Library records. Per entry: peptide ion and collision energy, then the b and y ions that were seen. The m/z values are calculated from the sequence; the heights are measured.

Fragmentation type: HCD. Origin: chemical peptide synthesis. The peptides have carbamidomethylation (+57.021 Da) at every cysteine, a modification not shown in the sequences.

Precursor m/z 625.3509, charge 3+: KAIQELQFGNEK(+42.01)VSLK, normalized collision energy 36
<peaks>
mz=147.113; i=39; annotation=y1
mz=200.139; i=6; annotation=b2
mz=221.145; i=2; annotation=b4^2
mz=260.197; i=21; annotation=y2
mz=285.666; i=7; annotation=b5^2
mz=313.223; i=22; annotation=b3
mz=342.208; i=4; annotation=b6^2
mz=347.229; i=81; annotation=y3
mz=406.237; i=4; annotation=b7^2
mz=441.282; i=21; annotation=b4
mz=446.297; i=52; annotation=y4
mz=532.293; i=2; annotation=y9^2
mz=570.325; i=100; annotation=b5
mz=616.403; i=44; annotation=y5
mz=683.409; i=64; annotation=b6
mz=745.445; i=29; annotation=y6
mz=811.467; i=46; annotation=b7
mz=859.488; i=26; annotation=y7
mz=916.510; i=65; annotation=y8
mz=958.536; i=6; annotation=b8
mz=1015.557; i=2; annotation=b9
mz=1063.578; i=38; annotation=y9
mz=1191.637; i=2; annotation=y10
mz=1258.643; i=2; annotation=b11
</peaks>

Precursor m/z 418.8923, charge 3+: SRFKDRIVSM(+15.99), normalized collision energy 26
<peaks>
mz=166.053; i=27; annotation=y1
mz=244.140; i=2; annotation=b2
mz=253.085; i=21; annotation=y2
mz=317.669; i=3; annotation=b5^2
mz=391.209; i=2; annotation=b3
mz=395.720; i=12; annotation=b6^2
mz=452.262; i=15; annotation=b7^2
mz=501.796; i=100; annotation=b8^2
mz=519.304; i=1; annotation=b4
mz=545.312; i=63; annotation=b9^2
mz=621.339; i=1; annotation=y5
mz=634.331; i=3; annotation=b5
mz=736.366; i=2; annotation=y6
</peaks>

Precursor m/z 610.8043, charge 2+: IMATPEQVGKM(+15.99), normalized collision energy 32
<peaks>
mz=166.053; i=23; annotation=y1
mz=245.132; i=69; annotation=b2
mz=294.148; i=9; annotation=y2
mz=316.169; i=27; annotation=b3
mz=351.170; i=34; annotation=y3
mz=402.700; i=31; annotation=y7^2
mz=417.217; i=9; annotation=b4
mz=450.238; i=24; annotation=y4
mz=453.223; i=6; annotation=y8^2
mz=578.297; i=10; annotation=y5
mz=707.339; i=7; annotation=y6
mz=804.392; i=100; annotation=y7
mz=905.440; i=23; annotation=y8
mz=976.477; i=44; annotation=y9
mz=1107.517; i=8; annotation=y10
</peaks>

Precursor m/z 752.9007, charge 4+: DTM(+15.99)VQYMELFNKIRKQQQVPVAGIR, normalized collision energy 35
<peaks>
mz=175.119; i=56; annotation=y1
mz=217.082; i=22; annotation=b2
mz=288.203; i=6; annotation=y2
mz=306.695; i=11; annotation=y6^2
mz=345.224; i=13; annotation=y3
mz=356.229; i=2; annotation=y7^2
mz=364.117; i=44; annotation=b3
mz=416.262; i=9; annotation=y4
mz=463.186; i=9; annotation=b4
mz=515.330; i=7; annotation=y5
mz=612.383; i=100; annotation=y6
mz=628.043; i=7; annotation=y16^3
mz=665.737; i=13; annotation=y17^3
mz=690.415; i=13; annotation=y12^2
mz=708.752; i=7; annotation=y18^3
mz=711.451; i=9; annotation=y7
mz=746.957; i=13; annotation=y13^2
mz=752.432; i=39; annotation=y19^3
mz=806.786; i=24; annotation=y20^3
mz=811.005; i=15; annotation=y14^2
mz=839.510; i=9; annotation=y8
mz=849.472; i=26; annotation=y21^3
mz=868.026; i=37; annotation=y15^2
mz=882.495; i=19; annotation=y22^3
mz=931.507; i=4; annotation=y23^3
mz=941.560; i=37; annotation=y16^2
mz=957.484; i=6; annotation=b15^2
mz=998.102; i=19; annotation=y17^2
mz=1062.624; i=24; annotation=y18^2
mz=1085.543; i=7; annotation=b17^2
mz=1128.144; i=22; annotation=y19^2
mz=1209.676; i=17; annotation=y20^2
mz=1247.633; i=4; annotation=b20^2
</peaks>

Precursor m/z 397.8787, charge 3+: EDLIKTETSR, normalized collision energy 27
<peaks>
mz=175.119; i=16; annotation=y1
mz=182.103; i=3; annotation=y3^2
mz=245.077; i=9; annotation=b2
mz=262.151; i=16; annotation=y2
mz=361.196; i=100; annotation=y6^2
mz=363.199; i=49; annotation=y3
mz=417.738; i=51; annotation=y7^2
mz=492.241; i=29; annotation=y4
mz=531.793; i=18; annotation=y9^2
mz=593.289; i=96; annotation=y5
mz=721.384; i=26; annotation=y6
</peaks>

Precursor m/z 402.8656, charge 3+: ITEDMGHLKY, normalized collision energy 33
<peaks>
mz=182.081; i=68; annotation=y1
mz=215.139; i=21; annotation=b2
mz=280.663; i=10; annotation=y4^2
mz=309.174; i=19; annotation=y5^2
mz=310.176; i=67; annotation=y2
mz=374.694; i=16; annotation=y6^2
mz=423.260; i=27; annotation=y3
mz=432.208; i=10; annotation=y7^2
mz=496.729; i=5; annotation=y8^2
mz=547.253; i=9; annotation=y9^2
mz=560.319; i=27; annotation=y4
mz=617.341; i=54; annotation=y5
mz=748.381; i=43; annotation=y6
mz=784.329; i=10; annotation=b7
mz=863.408; i=100; annotation=y7
mz=992.451; i=16; annotation=y8
</peaks>

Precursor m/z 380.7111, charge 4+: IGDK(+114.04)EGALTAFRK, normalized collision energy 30
<peaks>
mz=147.113; i=4; annotation=y1
mz=171.113; i=6; annotation=b2
mz=225.645; i=1; annotation=y3^2
mz=261.163; i=9; annotation=y4^2
mz=286.140; i=2; annotation=b3
mz=303.214; i=4; annotation=y2
mz=311.687; i=27; annotation=y5^2
mz=368.229; i=15; annotation=y6^2
mz=403.748; i=5; annotation=y7^2
mz=432.259; i=20; annotation=y8^2
mz=450.282; i=33; annotation=y3
mz=450.577; i=13; annotation=y11^3
mz=469.584; i=2; annotation=y12^3
mz=496.780; i=12; annotation=y9^2
mz=521.319; i=67; annotation=y4
mz=528.278; i=1; annotation=b4
mz=617.849; i=2; annotation=y10^2
mz=622.367; i=100; annotation=y5
mz=657.320; i=2; annotation=b5
mz=675.362; i=3; annotation=y11^2
mz=735.451; i=14; annotation=y6
mz=785.379; i=4; annotation=b7
mz=806.488; i=2; annotation=y7
mz=863.510; i=7; annotation=y8
mz=992.552; i=3; annotation=y9
</peaks>

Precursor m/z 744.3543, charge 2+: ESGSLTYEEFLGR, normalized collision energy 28
<peaks>
mz=175.119; i=5; annotation=y1
mz=217.082; i=8; annotation=b2
mz=232.140; i=31; annotation=y2
mz=274.103; i=4; annotation=b3
mz=345.224; i=16; annotation=y3
mz=361.135; i=12; annotation=b4
mz=457.224; i=4; annotation=y7^2
mz=474.219; i=7; annotation=b5
mz=492.293; i=23; annotation=y4
mz=507.748; i=2; annotation=y8^2
mz=564.290; i=3; annotation=y9^2
mz=575.267; i=4; annotation=b6
mz=621.336; i=30; annotation=y5
mz=679.833; i=1; annotation=y12^2
mz=738.330; i=2; annotation=b7
mz=750.378; i=53; annotation=y6
mz=867.373; i=1; annotation=b8
mz=913.441; i=79; annotation=y7
mz=1014.489; i=100; annotation=y8
mz=1127.573; i=22; annotation=y9
mz=1214.605; i=6; annotation=y10
mz=1271.627; i=12; annotation=y11
mz=1358.659; i=1; annotation=y12
</peaks>